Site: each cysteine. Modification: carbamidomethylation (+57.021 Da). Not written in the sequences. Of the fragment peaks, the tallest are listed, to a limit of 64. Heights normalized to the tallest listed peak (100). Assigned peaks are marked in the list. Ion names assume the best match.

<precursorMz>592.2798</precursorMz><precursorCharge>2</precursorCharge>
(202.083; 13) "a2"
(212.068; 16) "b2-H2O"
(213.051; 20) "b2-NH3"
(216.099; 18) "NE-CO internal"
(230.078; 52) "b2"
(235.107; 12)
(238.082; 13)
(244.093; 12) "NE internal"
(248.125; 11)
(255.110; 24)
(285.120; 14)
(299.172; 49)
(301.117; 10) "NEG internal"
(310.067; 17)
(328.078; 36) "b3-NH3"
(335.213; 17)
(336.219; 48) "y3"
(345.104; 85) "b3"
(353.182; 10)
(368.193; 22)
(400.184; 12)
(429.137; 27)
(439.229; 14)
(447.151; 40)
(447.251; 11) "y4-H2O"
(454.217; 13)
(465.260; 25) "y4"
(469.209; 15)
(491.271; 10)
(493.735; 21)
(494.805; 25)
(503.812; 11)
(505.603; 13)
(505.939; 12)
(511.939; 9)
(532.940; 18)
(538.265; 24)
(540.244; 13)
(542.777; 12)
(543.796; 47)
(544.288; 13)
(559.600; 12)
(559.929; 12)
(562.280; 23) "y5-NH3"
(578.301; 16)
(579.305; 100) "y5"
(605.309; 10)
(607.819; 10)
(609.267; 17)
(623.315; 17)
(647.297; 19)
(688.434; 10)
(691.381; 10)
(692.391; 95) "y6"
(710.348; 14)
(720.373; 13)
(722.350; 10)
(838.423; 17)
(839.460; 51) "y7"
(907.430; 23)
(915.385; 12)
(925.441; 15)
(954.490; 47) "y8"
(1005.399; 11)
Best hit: DNDFINEGQK(+4.03), probability 50%; or DNDFLNEGQK(+4.03), probability 50%
Measured neutral mass: 1182.545 Da

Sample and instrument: Taxonomy: Homo sapiens. Sample conditions: strain: Jurkat (CD22BBz CAR clone) co-incubated with NALM6; material: cells; time: 15 min co-incubation; extract: phosphopeptides (TiO2 and Fe-NTA enrichment); fraction: high pH fraction 6. The protease here was trypsin. Run on Q Exactive HF-X, fragmented with HCD.